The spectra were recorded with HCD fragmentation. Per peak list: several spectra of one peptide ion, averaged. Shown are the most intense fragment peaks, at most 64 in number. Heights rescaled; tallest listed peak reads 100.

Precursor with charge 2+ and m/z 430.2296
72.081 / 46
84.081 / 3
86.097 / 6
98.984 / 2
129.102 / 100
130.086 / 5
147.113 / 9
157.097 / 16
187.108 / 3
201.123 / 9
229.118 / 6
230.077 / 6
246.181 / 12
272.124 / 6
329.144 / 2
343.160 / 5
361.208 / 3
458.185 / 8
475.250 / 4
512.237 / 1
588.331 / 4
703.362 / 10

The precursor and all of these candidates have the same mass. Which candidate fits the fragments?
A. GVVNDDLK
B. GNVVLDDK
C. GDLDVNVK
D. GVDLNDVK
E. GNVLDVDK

Selected: D, GVDLNDVK.

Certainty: 99%
Fragment assignments:
72.081  immonium V
84.081  immonium K-NH3
86.097  immonium L/I
129.102  a2
130.086  y1-NH3
147.113  y1
157.097  b2
201.123  int. DL-CO
229.118  int. DL
230.077  int. ND
246.181  y2
272.124  b3
329.144  int. NDV
343.160  int. DLN
361.208  y3
458.185  int. DLND
475.250  y4
588.331  y5
703.362  y6